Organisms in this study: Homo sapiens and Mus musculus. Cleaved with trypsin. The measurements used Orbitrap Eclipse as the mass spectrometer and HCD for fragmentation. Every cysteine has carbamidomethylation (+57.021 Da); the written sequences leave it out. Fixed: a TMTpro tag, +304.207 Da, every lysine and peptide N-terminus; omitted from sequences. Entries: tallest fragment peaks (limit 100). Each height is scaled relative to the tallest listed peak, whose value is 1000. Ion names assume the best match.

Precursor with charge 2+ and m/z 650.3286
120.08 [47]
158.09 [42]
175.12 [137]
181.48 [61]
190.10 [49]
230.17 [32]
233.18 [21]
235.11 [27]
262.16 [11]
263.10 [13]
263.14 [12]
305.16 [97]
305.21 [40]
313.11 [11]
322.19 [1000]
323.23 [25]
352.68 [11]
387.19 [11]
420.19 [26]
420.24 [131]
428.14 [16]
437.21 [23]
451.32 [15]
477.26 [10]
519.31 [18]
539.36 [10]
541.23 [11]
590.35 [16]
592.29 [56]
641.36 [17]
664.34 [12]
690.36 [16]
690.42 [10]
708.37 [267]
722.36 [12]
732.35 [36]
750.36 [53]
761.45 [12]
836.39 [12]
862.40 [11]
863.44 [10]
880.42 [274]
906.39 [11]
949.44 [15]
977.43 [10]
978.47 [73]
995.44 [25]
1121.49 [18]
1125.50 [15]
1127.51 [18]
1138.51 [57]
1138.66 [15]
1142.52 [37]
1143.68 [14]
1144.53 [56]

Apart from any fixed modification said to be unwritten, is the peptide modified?
Yes. Present: deamidation on N1.

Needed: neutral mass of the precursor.
Mass (neutral) 1298.643 Da, computed as (m/z − 1.00728) × 2.

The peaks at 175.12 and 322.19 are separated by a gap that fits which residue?
A difference of 147.07 is observed; it matches phenylalanine (F), residue mass 147.07.

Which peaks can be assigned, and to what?
y1 175.12
y2 322.19
y3 437.21
y6 708.37
y8 880.42
b1 420.24
b2 477.26
b3 592.29
b5 750.36
b6 863.44
b7 978.47
y1-NH3 158.09
y2-NH3 305.16
y3-NH3 420.19
y6-H2O 690.36
y8-H2O 862.40
b5-H2O 732.35
a5 722.36
int. DF-CO 235.11
int. DF 263.10
int. DGTI 387.19
immonium F 120.08
whole tag 305.21

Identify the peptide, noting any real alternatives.
N(deam)GDGTIDFR
Estimated probability: 99%

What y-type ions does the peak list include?
y1, y2, y3, y6 and y8.

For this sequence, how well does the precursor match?
Taking 650.3286 as the calculated m/z, the error equals -0.1 ppm.